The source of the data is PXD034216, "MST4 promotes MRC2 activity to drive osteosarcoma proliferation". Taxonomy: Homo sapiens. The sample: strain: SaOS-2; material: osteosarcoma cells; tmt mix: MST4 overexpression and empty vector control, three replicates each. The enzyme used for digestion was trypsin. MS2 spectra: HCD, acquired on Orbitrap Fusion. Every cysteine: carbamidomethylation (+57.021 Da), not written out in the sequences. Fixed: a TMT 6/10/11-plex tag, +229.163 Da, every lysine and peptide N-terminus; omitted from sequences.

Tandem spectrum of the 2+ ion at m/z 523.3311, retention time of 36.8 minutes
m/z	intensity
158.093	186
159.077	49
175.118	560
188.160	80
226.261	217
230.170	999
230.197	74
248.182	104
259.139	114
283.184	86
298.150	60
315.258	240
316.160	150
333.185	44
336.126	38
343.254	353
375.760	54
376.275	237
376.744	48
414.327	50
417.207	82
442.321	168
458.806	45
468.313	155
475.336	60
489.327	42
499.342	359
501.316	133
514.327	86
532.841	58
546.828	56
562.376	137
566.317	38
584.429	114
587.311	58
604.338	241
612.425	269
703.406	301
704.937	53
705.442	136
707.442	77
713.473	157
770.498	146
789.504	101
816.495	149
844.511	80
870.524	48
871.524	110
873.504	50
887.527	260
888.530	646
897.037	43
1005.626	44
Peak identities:
y1-17 158.09
int(TG) 159.08
y1 175.12
whole tag 230.17
y2-17 259.14
a1 315.26
y3-17 316.16
y3 333.19
b1 343.25
a2 414.33
y4-17 417.21
b2 442.32
b3 499.34
precursor-18(2+) 514.33
a4 584.43
y6-17 587.31
y6 604.34
b4 612.43
y7 703.41
b5 713.47
b6 770.50
Top candidate: LVGLTGTR [99%]
PTMs: only the fixed ones | Molecular formula: C43[13C]4H85N12[15N]O13 | Calculated monoisotopic mass: 1044.6494 Da | Precursor error: -1.7 ppm | Explained intensity: 57% | Bond coverage: 7 of 7 | From protein: Protein SCO1 homolog, mitochondrial (SCO1, O75880) | Residues: 224-231 | Taxon: Homo sapiens | Observed mass: 1044.648 Da